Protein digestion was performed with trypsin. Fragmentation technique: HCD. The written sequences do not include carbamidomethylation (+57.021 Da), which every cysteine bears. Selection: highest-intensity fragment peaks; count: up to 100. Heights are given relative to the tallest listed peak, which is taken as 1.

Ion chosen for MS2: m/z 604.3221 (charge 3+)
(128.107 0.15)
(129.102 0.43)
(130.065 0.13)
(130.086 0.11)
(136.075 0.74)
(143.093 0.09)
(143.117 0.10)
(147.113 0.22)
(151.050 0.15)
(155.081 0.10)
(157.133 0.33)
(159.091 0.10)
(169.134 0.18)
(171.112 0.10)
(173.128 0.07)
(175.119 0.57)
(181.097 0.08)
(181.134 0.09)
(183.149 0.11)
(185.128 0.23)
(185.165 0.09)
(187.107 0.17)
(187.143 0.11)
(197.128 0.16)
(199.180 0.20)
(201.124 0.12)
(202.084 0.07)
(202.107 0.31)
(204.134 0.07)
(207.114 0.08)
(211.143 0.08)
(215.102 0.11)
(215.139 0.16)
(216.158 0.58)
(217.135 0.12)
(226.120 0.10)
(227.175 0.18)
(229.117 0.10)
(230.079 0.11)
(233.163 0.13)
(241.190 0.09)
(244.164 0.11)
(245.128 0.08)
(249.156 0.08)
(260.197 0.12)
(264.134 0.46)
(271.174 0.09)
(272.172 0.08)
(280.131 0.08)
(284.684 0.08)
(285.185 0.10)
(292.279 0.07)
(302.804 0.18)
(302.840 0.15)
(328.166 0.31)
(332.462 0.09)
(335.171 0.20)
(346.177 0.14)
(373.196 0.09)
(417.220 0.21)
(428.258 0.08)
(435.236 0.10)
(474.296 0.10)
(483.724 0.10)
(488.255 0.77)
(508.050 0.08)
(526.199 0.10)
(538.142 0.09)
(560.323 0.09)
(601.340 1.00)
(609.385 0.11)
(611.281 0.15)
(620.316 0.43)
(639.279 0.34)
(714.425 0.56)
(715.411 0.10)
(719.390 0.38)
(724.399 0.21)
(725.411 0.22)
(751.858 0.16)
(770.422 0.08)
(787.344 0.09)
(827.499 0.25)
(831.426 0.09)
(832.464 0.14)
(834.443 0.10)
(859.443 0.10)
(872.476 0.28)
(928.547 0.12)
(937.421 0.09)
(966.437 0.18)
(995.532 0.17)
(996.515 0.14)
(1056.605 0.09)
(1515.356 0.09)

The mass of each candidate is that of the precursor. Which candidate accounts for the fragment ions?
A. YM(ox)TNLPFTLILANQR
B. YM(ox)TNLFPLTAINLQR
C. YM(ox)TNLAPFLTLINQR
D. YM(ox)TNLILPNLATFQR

Choose A, YM(ox)TNLPFTLILANQR. b and y ions matched in the spectrum: 9 for A, 5 for B, 4 for C and 3 for D.

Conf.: firm, 99%
Peaks accounted for: y5 at 601.340, y4 at 488.255, Y immonium at 136.075, y1 at 175.119, y6 at 714.425, b5 at 639.279, int PFT-H2O at 328.166, y7 at 827.499, y3 at 417.220, b8-H2O at 966.437, a5 at 611.281, int PFT at 346.177, y8 at 928.547, b4 at 526.199